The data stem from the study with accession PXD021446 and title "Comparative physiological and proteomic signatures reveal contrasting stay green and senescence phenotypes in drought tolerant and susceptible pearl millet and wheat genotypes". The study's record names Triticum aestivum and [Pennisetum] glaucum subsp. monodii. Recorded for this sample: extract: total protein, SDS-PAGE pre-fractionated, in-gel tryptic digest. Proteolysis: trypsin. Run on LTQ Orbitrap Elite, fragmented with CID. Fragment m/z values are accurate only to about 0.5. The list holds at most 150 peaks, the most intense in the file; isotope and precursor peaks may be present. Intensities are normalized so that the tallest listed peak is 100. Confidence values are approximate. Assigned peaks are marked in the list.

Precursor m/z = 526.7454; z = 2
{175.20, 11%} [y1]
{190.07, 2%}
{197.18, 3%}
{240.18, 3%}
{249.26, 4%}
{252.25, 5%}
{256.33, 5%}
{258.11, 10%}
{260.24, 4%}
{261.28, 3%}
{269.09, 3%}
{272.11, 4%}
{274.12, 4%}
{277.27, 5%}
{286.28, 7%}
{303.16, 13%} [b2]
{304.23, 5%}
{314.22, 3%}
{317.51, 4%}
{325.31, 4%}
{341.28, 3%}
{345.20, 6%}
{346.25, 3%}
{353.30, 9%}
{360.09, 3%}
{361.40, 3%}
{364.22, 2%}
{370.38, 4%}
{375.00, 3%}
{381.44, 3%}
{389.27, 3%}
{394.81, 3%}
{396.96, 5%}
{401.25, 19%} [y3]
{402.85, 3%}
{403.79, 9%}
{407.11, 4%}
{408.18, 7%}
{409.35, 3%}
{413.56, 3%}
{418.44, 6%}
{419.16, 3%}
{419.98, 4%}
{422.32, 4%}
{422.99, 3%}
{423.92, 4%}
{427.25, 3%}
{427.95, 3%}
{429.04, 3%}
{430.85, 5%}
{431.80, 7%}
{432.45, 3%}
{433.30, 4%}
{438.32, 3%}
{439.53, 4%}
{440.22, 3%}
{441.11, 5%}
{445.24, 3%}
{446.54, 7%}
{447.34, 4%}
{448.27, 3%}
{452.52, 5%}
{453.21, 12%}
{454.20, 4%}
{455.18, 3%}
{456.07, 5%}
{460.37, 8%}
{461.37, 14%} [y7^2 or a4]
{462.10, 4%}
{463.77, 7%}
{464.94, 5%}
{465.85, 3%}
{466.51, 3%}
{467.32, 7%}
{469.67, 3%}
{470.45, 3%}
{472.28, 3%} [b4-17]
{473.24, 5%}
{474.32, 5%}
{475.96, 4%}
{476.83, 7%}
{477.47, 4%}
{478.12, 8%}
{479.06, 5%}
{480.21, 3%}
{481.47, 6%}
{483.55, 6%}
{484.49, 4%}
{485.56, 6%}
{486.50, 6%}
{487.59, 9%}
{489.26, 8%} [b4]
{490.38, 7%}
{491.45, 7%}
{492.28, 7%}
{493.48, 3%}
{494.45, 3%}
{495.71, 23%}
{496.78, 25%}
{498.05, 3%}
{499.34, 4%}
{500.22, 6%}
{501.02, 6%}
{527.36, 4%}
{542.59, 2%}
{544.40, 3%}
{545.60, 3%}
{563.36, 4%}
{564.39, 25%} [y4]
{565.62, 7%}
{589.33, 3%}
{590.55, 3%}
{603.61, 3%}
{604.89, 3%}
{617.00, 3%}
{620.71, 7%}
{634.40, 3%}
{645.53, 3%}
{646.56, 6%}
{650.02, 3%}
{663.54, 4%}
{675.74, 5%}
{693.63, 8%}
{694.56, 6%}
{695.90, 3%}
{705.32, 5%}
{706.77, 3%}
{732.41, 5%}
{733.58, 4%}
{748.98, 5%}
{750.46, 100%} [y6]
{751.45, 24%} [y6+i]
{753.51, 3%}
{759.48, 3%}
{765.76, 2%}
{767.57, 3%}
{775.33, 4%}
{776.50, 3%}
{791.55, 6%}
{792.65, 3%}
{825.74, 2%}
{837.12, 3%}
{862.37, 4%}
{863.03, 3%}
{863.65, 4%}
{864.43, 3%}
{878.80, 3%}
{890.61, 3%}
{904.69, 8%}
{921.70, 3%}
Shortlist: {"MK[Carbamyl]GEYPER": "85%"}
PTMs: carbamylation on K2
Formula: C44H69N13O15S
Error: +0.5 ppm
Explained intensity: 25%
Observed mass: 1051.476 Da